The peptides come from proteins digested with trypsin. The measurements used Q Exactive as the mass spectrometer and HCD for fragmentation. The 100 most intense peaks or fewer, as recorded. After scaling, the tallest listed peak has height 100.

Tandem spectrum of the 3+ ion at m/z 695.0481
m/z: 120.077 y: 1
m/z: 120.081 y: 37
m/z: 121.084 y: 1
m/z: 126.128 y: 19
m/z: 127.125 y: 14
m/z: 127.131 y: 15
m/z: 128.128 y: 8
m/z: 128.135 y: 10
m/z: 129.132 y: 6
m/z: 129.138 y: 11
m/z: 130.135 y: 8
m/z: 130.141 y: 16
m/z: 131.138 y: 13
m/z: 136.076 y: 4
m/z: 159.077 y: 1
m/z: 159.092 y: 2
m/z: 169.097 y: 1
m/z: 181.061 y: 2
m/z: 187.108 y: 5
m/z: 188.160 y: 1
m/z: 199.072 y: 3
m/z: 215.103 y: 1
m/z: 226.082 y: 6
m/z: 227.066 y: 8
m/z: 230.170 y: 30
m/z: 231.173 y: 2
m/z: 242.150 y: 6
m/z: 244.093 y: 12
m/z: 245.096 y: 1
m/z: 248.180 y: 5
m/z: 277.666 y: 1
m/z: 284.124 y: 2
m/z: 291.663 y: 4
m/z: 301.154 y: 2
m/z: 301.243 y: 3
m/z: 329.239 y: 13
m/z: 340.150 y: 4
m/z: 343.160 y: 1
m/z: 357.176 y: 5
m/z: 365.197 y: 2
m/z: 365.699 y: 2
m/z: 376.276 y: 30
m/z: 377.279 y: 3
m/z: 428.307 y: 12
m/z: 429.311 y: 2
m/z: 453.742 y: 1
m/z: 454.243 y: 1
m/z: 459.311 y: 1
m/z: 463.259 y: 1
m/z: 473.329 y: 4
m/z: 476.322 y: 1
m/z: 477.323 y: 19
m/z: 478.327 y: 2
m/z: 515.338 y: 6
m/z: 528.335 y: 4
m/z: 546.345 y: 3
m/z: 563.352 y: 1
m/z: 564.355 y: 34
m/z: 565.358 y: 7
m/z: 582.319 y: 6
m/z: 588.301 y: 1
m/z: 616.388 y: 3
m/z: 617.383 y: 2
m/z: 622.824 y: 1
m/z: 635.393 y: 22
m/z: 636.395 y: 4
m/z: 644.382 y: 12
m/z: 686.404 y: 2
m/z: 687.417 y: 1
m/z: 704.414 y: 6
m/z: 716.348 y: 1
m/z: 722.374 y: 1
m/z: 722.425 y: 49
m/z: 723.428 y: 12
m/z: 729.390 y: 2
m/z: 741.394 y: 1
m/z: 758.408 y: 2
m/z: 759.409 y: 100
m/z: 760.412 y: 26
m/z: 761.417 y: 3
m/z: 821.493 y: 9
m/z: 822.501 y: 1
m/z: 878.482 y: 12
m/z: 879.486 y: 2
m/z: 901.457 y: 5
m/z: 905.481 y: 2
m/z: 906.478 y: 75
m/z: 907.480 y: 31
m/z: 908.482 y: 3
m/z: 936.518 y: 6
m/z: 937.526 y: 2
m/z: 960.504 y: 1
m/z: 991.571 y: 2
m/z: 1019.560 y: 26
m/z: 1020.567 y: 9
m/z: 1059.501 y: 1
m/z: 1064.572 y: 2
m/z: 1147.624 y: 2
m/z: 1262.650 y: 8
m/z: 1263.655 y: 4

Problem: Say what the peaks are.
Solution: 376.276 y1; 477.323 y2; 564.355 y3; 635.393 y4; 722.425 y5; 821.493 y6; 936.518 y7; 1064.572 y8; 329.239 b1; 428.307 b2; 515.338 b3; 644.382 b4; 759.409 b5; 906.478 b6; 1019.560 b7; 1147.624 b8; 1262.650 b9; 459.311 y2-H2O; 546.345 y3-H2O; 617.383 y4-H2O; 704.414 y5-H2O; 741.394 b5-H2O; 301.243 a1; 616.388 a4; 878.482 a6; 991.571 a7; 159.077 int. SA; 169.097 int. VS-H2O; 187.108 int. VS; 215.103 int. DV; 242.150 int. LQ; 244.093 int. QD; 343.160 int. QDV; 357.176 int. LQD; 120.081 immonium F; 230.170 intact tag; 126.128 reporter ion; 127.125 reporter ion; 127.131 reporter ion; 128.128 reporter ion; 128.135 reporter ion; 129.132 reporter ion; 129.138 reporter ion; 130.135 reporter ion; 130.141 reporter ion; 131.138 reporter ion; 121.084 immonium F M+1; 231.173 intact tag M+1; 245.096 int. QD M+1; 377.279 y1 M+1; 429.311 b2 M+1; 478.327 y2 M+1; 565.358 y3 M+1; 636.395 y4 M+1; 723.428 y5 M+1; 760.412 b5 M+1; 761.417 b5 M+2; 822.501 y6 M+1; 879.486 a6 M+1; 907.480 b6 M+1; 908.482 b6 M+2; 937.526 y7 M+1; 1020.567 b7 M+1; 1263.655 b9 M+1

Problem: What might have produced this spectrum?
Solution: (+229.16)-VVSEDFLQDVSASTK(+229.16)
Estimated confidence: 0.99

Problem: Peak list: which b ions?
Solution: b1, b2, b3, b4, b5, b6, b7, b8 and b9.

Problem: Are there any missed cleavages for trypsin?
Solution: No missed cleavages.

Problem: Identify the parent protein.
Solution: Poly [ADP-ribose] polymerase 1 (PARP1, P09874), residues 453 to 467.

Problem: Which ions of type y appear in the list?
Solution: y1, y2, y3, y4, y5, y6, y7 and y8.